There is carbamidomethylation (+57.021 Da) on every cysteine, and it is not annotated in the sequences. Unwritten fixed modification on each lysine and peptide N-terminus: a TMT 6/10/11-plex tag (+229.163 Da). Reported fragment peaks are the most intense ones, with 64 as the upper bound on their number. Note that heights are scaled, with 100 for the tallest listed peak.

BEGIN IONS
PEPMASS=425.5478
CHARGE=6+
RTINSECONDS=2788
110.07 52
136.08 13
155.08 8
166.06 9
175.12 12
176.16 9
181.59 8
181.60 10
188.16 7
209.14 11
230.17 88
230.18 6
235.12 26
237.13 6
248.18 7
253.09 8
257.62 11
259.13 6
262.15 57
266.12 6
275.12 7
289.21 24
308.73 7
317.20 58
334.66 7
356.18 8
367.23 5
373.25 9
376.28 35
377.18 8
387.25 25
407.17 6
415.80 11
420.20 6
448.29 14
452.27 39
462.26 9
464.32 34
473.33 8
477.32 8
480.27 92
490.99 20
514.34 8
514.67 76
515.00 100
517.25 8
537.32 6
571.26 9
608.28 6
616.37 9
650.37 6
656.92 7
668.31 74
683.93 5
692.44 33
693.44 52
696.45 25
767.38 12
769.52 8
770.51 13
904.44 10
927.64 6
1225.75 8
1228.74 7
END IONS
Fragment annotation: y1 (175.12), y2 (262.15), y3 (377.18), y4++ (257.62), y5 (571.26), y6 (668.31), y6++ (334.66), y7 (767.38), y8 (904.44), b1 (317.20), b2 (480.27), b4 (650.37), b2-H2O (462.26), a1 (289.21), a2 (452.27), int PGHD (407.17), int PHQG (420.20), int PPHQG (517.25), H immonium (110.07), Y immonium (136.08), tag ion (230.17)
Best candidate: SYLGPPHQGPPM(ox)HHVPGHDSR - very strong
Modified residues: oxidation on M12 | Matched intensity: 47% | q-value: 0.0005 | From protein: Cleavage stimulation factor subunit 2 (CSTF2, A0A4X1W3H3) | Residues: 365-385 | Stretches of unproven order: L3-G4, P5-H13

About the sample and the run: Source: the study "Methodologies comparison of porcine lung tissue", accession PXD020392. The specimen is from Sus scrofa domesticus. Sample details: material: lung tissue; tmt mix: control and hydrogen sulfide inhalation lung samples; fraction: fraction 4. Peptides were produced with trypsin as the protease. Spectra from Orbitrap Fusion Lumos, fragmentation method HCD.